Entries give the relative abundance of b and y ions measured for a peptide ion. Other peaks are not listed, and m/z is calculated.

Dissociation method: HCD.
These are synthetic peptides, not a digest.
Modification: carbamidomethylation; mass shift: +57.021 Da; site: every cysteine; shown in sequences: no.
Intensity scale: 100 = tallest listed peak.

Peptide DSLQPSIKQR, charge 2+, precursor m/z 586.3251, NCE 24
316.150 14 b3
444.209 14 b4
485.296 7 y8++
528.812 14 y9++
728.441 100 y6
856.500 14 y7

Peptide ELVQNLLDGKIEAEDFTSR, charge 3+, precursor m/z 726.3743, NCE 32
175.119 8 y1
243.134 94 b2
262.151 8 y2
363.199 12 y3
470.261 5 b4
510.267 54 y4
534.254 2 y9++
584.304 8 b5
598.301 10 y10++
625.294 39 y5
626.812 41 y11++
684.326 41 y12++
697.388 6 b6
740.868 53 y13++
754.337 35 y6
797.410 39 y14++
825.374 73 y7
854.431 72 y15++
918.460 41 y16++
954.416 100 y8
967.995 44 y17++
982.520 1 b9
1024.537 2 y18++
1067.500 76 y9
1110.615 1 b10
1195.595 6 y10
1252.617 27 y11
1367.644 27 y12
1480.728 14 y13
1593.812 2 y14
1707.855 2 y15

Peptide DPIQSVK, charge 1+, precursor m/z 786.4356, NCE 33
147.113 10 y1
213.087 17 b2
246.181 6 y2
326.171 29 b3
333.213 28 y3
454.230 28 b4
461.272 34 y4
541.262 24 b5
574.356 10 y5
640.330 6 b6
671.409 100 y6

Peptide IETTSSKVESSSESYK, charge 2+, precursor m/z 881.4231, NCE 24
147.113 18 y1
243.134 25 b2
310.176 23 y2
397.208 25 y3
709.836 23 y13++
747.388 15 b7
760.360 100 y14++
787.347 30 y7
824.881 34 y15++
846.457 23 b8
916.389 44 y8
975.499 16 b9
1015.458 45 y9
1143.553 21 y10
1230.585 22 y11
1317.617 22 y12
1365.638 15 b13
1418.665 11 y13
1519.712 19 y14
1615.733 10 b15

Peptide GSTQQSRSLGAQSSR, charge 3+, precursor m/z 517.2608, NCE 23
145.061 5 b2
239.124 5 y4++
262.151 2 y2
274.643 4 y5++
303.154 7 y6++
349.183 14 y3
359.696 3 y7++
373.183 4 b7++
374.167 4 b4
403.212 2 y8++
416.699 8 b8++
473.241 22 b9++
477.242 21 y4
481.262 10 y9++
501.752 7 b10++
502.226 5 b5
524.778 55 y10++
537.270 7 b11++
548.279 13 y5
588.808 96 y11++
601.300 5 b12++
605.300 100 y6
644.816 4 b13++
652.837 62 y12++
688.332 1 b14++
703.361 42 y13++
718.384 4 y7
745.359 2 b7
805.416 7 y8
832.391 7 b8
945.475 5 b9
1002.496 2 b10

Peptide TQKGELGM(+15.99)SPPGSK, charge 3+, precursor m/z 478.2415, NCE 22
230.114 24 b2
243.140 16 y5++
286.656 12 y6++
329.182 8 b6++
357.693 12 b7++
360.173 28 y7++
388.219 16 y4
388.684 16 y8++
431.210 52 b8++
445.226 16 y9++
474.726 32 b9++
485.272 92 y5
538.258 4 y11++
544.273 16 b5
572.304 100 y6
602.306 68 y12++
657.357 24 b6
666.335 16 y13++
714.378 28 b7
719.339 20 y7
776.361 16 y8
861.413 8 b8
948.445 4 b9

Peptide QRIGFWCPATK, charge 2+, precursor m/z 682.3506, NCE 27
147.113 34 y1
248.160 61 y2
285.167 10 b2
319.198 4 y3
394.714 3 b6++
398.251 12 b3
416.250 100 y4
474.729 23 b7++
523.255 11 b8++
558.774 16 b9++
576.281 22 y5
602.341 11 b5
609.298 20 b10++
618.321 3 y10++
762.360 11 y6
788.420 32 b6
909.429 4 y7
948.451 99 b7
966.450 8 y8
1079.534 16 y9
1116.541 46 b9
1217.588 27 b10

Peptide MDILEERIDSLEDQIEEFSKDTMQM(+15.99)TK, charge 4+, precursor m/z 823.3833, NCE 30
147.113 9 y1
247.075 93 b2
248.160 8 y2
360.159 51 b3
395.196 5 y3
444.218 3 b7++
473.243 7 b4
499.736 2 y8++
523.254 3 y4
543.252 3 y9++
602.285 5 b5
616.786 8 y10++
654.295 3 y5
681.307 10 y11++
745.829 18 y12++
755.343 9 y6
802.371 18 y13++
854.068 9 y21+++
866.400 14 y14++
870.370 12 y7
887.429 3 b7
897.083 29 y22+++
923.914 23 y15++
940.097 77 y23+++
977.791 100 y24+++
988.435 19 y16++
998.465 9 y8
1000.513 2 b8
1015.486 55 y25+++
1053.828 73 y26+++
1085.497 12 y9
1088.493 13 y18++
1115.540 5 b9
1146.006 3 y19++
1147.031 2 b19++
1202.572 7 b10
1232.565 8 y10
1361.608 5 y11
1444.699 2 b12
1490.650 2 y12

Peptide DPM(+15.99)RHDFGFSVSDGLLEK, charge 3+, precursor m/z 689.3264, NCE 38
147.113 79 y1
213.087 72 b2
276.155 65 y2
327.145 81 b5++
384.658 71 b6++
389.239 65 y3
458.193 18 b7++
474.256 5 y9++
486.703 52 b8++
502.324 6 y4
559.345 62 y5
560.237 22 b9++
603.753 28 b10++
653.282 38 b5
674.372 22 y6
696.804 5 b12++
761.404 100 y7
768.309 23 b6
782.828 24 b14++
860.472 38 y8
947.504 49 y9
972.399 12 b8
1094.573 7 y10
1151.594 15 y11

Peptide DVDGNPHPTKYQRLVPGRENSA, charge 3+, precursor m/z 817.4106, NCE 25
811.408 40 b14++
858.463 100 y15++
975.519 100 y17++

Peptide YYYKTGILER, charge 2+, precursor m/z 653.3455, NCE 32
175.119 23 y1
304.162 3 y2
327.134 48 b2
408.751 18 y7++
417.246 6 y3
490.197 5 b3
490.282 24 y8++
530.330 5 y4
571.814 16 y9++
587.351 39 y5
618.292 1 b4
688.399 100 y6
719.340 5 b5
816.494 51 y7
979.557 61 y8
1131.572 2 b9
1142.620 4 y9

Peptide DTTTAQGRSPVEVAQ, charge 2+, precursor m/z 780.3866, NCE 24
147.076 76 y1
217.082 2 b2
218.114 100 y2
317.182 20 y3
419.177 4 b4
446.225 12 y4
490.214 6 b5
508.244 2 b10++
557.778 10 b11++
618.273 8 b6
622.299 92 b12++
642.346 8 y6
671.833 72 b13++
707.352 42 b14++
729.378 8 y7
831.396 16 b8
885.479 4 y8
918.428 18 b9
942.500 22 y9
1070.559 16 y10
1114.549 24 b11
1141.596 10 y11
1242.644 4 y12
1243.591 34 b12
1342.660 40 b13
1413.697 22 b14

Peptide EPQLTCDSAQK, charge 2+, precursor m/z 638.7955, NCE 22
147.113 15 y1
227.103 1 b2
275.171 8 y2
346.208 6 y3
355.161 2 b3
405.177 2 y7++
433.241 11 y4
461.719 2 y8++
468.245 3 b4
525.748 29 y9++
548.267 17 y5
569.293 1 b5
574.274 8 y10++
708.298 69 y6
809.346 100 y7
844.351 1 b7
922.430 29 y8
1050.488 6 y9

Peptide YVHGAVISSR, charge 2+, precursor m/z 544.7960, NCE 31
175.119 4 y1
263.139 3 b2
349.183 2 y3
400.198 14 b3
413.730 100 y8++
414.224 35 b8++
462.267 4 y4
463.264 7 y9++
528.257 2 b5
561.336 4 y5
627.325 2 b6
689.394 39 y7
826.453 17 y8
827.441 6 b8